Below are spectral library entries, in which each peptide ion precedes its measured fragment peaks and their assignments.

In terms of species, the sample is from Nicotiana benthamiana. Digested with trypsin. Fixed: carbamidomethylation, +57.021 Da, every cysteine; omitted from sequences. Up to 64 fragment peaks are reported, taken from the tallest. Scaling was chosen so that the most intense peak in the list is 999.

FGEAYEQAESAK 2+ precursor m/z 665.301
293.118 81
334.135 112 b3
343.125 45
364.145 233 internal-EAY
405.173 101 b4
421.168 98 internal-YEQ
434.220 58 y4
448.197 62
458.184 79 internal-EQAE
463.221 81 y8(2+)
471.188 87
479.193 133
505.257 199 y5
505.268 125
516.204 75
518.746 172
524.220 29
540.247 216
545.281 73
545.296 83
563.251 107 y10(2+)
565.233 39
568.239 116 b5
583.762 166
597.220 79
603.808 98
616.262 29
617.251 92
617.744 101
633.316 205 y6
637.438 36
644.283 93
656.803 121
691.275 45
691.308 117
692.285 101
697.301 120
716.318 162
727.329 93
734.311 109
743.307 72
744.353 352 y7-H2O
762.361 770 y7
762.381 44
811.286 132
811.403 63
813.458 102
876.457 88
879.348 72 b8-NH3
896.372 82 b8
904.504 62
907.399 82 y8-H2O
925.422 999 y8
964.493 62
996.462 228 y9
997.461 235 y9 M+1
1025.414 127 b9
1067.476 62
1078.446 89
1125.481 68 y10
1126.489 102
1126.521 89
1182.530 289 y11
1329.603 902
Reliability: high

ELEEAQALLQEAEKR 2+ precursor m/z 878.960
259.092 40
303.211 35 y2
329.145 25 internal-EAQ
330.131 23 internal-EEA
372.172 29 b3
397.656 29
400.174 47
441.164 38
443.209 42 internal-LEEA
452.214 65
458.191 31
459.172 36
471.199 43
484.208 26
500.217 34
501.223 64 b4
503.291 57 y4
525.258 45
530.226 31
536.223 26
536.675 23
536.730 28
584.808 39 y10-NH3(2+)
593.838 89
598.275 37
601.293 29
623.225 51
625.360 23
629.334 55
632.328 92 y5
642.303 33
684.863 34 y12-NH3(2+)
688.629 31
693.370 70 y12(2+)
693.880 53
694.867 53
711.374 62
742.398 29 y6-H2O
744.380 30
753.334 24 b7-H2O
760.279 27
760.403 136 y6
761.383 38
768.368 30
771.349 229 b7
814.944 29
862.442 30
873.480 82 y7
874.464 44
874.490 100
884.435 184 b8
986.564 148 y8
998.509 23
1004.436 23
1020.491 27
1057.599 149 y9
1058.629 28
1169.645 25
1185.657 29 y10
1187.689 78
1256.688 24 y11
1322.579 27
1738.898 340
1756.906 999 parent
Reliability: high